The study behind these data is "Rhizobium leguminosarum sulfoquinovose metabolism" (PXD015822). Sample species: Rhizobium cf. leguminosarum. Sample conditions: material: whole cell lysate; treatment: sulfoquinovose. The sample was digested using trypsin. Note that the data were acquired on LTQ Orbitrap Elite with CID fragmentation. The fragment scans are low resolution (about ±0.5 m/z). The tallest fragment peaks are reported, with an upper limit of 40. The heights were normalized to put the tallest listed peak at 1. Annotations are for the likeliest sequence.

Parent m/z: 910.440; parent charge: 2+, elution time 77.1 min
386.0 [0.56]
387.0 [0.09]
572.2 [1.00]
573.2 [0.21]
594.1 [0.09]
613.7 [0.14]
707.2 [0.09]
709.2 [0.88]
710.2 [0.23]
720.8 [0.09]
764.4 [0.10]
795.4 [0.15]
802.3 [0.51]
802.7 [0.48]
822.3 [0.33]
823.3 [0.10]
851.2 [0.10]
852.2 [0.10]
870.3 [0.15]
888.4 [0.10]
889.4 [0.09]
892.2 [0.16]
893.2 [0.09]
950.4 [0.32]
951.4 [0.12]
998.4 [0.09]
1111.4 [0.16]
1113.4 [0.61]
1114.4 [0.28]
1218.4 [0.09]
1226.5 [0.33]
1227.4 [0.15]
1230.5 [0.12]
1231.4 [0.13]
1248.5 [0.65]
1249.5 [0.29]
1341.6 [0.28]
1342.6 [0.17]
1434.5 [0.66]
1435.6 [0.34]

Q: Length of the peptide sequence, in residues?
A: Number of residues: 14.

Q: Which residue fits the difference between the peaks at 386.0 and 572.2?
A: It works out to 186.2, which fits tryptophan (W) (residue mass 186.1).

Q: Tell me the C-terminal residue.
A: Arginine (R)

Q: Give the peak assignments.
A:
- y(3), 386.0
- y(3) isotope, 387.0
- y(4), 572.2
- y(4) isotope, 573.2
- b(5), 594.1
- y(9)++, 613.7
- b(6), 707.2
- y(5), 709.2
- y(5) isotope, 710.2
- y(11)++, 720.8
- y(12)++, 802.3
- y(6), 822.3
- y(6) isotope, 823.3
- b(7), 870.3
- y(7), 950.4
- y(7) isotope, 951.4
- b(8), 998.4
- b(9), 1111.4
- y(8), 1113.4
- y(8) isotope, 1114.4
- y(9), 1226.5
- y(9) isotope, 1227.4
- b(10)-H2O, 1230.5
- b(10)-NH3, 1231.4
- b(10), 1248.5
- b(10) isotope, 1249.5
- y(10), 1341.6
- y(10) isotope, 1342.6
- b(11), 1434.5
- b(11) isotope, 1435.6

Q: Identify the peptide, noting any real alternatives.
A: TDYVDLYQIHWPNR
Confidence: confident

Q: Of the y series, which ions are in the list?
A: y3, y4, y5, y6, y7, y8, y9, y10, y11 and y12.

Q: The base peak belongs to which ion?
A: The peak at m/z 572.2 comes from y(4), that is, the last 4 residues (WPNR), charge 1+.

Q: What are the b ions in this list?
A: b5, b6, b7, b8, b9, b10 and b11.